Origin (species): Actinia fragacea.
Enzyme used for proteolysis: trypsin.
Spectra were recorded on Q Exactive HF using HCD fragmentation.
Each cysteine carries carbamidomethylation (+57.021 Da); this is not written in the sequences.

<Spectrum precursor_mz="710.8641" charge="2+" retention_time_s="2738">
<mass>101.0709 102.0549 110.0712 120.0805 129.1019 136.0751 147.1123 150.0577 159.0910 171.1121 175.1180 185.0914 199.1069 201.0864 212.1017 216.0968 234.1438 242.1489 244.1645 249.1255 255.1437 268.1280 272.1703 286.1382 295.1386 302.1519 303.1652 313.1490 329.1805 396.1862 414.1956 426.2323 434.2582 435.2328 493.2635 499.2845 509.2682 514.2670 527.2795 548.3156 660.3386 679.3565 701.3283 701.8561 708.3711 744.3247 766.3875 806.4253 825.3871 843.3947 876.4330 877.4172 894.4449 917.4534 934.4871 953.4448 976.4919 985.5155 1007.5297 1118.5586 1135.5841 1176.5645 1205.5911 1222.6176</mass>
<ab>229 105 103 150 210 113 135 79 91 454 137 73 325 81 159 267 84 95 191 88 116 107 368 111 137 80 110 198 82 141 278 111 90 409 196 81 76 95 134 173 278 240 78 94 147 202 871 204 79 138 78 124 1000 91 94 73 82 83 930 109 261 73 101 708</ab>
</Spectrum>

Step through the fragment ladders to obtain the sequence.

The precursor, m/z 710.8641 with charge state 2+, has neutral mass 1419.714 Da.

Here is the y series, read from the C-terminus and starting from water plus a proton (19.018):
y1 175.1180: +156.1002 = R
y2 272.1703: +97.0523 = P
y3 435.2328: +163.0625 = Y
y4 548.3156: +113.0828 = L/I
y5 679.3565: +131.0409 = M
y6 766.3875: +87.0310 = S
y7 894.4449: +128.0574 = Q
y8 1007.5297: +113.0848 = L/I
y9 1135.5841: +128.0544 = Q
y10 1222.6176: +87.0335 = S
MH+ - last y ion: 198.10 = possibly P + T

Take a proton (1.007) as the start and read the b series from the N-terminus:
b2 199.1069: +198.0996 = possibly P + T
b3 286.1382: +87.0313 = S
b4 414.1956: +128.0574 = Q
b5 527.2795: +113.0839 = L/I

The steps fix (198.0996 Da)SQLQSMLYPR, where a mass stands for residues that they leave open. Any L could be I.

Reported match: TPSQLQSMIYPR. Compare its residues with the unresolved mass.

Gap 198.0996 -> TP (198.100)
Total: 1419.718 Da calculated, 1419.714 Da from the precursor.

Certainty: firm, 99%
Identified fragments: 101.0709 immonium Q | 136.0751 immonium Y | 171.1121 a2 | 175.1180 y1 | 185.0914 PS internal | 199.1069 b2 | 216.0968 SQ internal | 242.1489 QL internal | 255.1437 y2-NH3 | 268.1280 b3-H2O | 272.1703 y2 | 286.1382 b3 | 295.1386 PSQ-H2O internal | 313.1490 PSQ internal | 329.1805 SQL internal | 396.1862 b4-H2O | 414.1956 b4 | 426.2323 PSQL internal | 435.2328 y3 | 499.2845 a5 | 509.2682 b5-H2O | 527.2795 b5 | 548.3156 y4 | 660.3386 y11^2+ | 679.3565 y5 | 701.8561 parent-H2O^2+ | 766.3875 y6 | 876.4330 y7-H2O | 877.4172 y7-NH3 | 894.4449 y7 | 1007.5297 y8 | 1118.5586 y9-NH3 | 1135.5841 y9 | 1205.5911 y10-NH3 | 1222.6176 y10